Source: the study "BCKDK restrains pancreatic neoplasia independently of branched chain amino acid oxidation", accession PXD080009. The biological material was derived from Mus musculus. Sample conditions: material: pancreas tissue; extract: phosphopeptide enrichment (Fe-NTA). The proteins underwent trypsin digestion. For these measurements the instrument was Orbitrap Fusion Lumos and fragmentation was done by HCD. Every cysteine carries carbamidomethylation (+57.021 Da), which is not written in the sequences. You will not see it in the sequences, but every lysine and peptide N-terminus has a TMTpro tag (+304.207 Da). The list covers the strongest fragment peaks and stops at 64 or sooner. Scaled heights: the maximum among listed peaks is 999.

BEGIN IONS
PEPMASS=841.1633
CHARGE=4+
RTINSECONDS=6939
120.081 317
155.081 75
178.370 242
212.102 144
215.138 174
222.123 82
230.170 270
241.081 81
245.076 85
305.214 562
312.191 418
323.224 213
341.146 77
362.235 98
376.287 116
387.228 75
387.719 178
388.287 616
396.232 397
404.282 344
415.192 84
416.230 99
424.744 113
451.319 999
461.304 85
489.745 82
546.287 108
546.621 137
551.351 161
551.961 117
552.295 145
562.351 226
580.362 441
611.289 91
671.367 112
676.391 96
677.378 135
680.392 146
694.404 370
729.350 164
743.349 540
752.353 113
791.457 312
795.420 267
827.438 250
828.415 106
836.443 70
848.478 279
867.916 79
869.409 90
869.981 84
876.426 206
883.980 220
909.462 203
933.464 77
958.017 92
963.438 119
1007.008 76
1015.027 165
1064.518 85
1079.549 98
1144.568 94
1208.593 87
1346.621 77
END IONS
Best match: VFEDNS[Phospho]NEKLFDEEEGPNEK, 99%
Modifications: phosphorylation on S6
Monoisotopic mass: 3360.6220 Da
Mass error: +0.6 ppm
Backbone bonds with an ion: 11 of 19
From protein: 17S U2 SnRNP complex component HTATSF1 (Htatsf1, Q8BGC0)
Organism: Mus musculus
Neutral mass: 3360.624 Da
Residues whose order the peaks leave open: S6-K9, L10-E15
Assigned peaks: imm. F = 120.081, int. GP = 155.081, int. PN = 212.102, int. ED = 245.076, intact tag = 305.214, int. PNE = 341.146, a1 = 376.287, y4-H2O 2+ = 387.228, y4-NH3 2+ = 387.719, y4 2+ = 396.232, b1 = 404.282, y5-NH3 2+ = 416.230, y5 2+ = 424.744, y1 = 451.319, b2 = 551.351, y2-H2O = 562.351, y2 = 580.362, y3-H2O = 676.391, y3-NH3 = 677.378, b3 = 680.392, y3 = 694.404, y4 = 791.457, b4 = 795.420, b9-H3PO4 2+ = 827.438, y5 = 848.478, b9-NH3 2+ = 867.916, b9 2+ = 876.426, b10-H3PO4 2+ = 883.980, b5 = 909.462, b12-H3PO4 2+ = 1015.027, b13-H3PO4 2+ = 1079.549, b15-H3PO4 2+ = 1208.593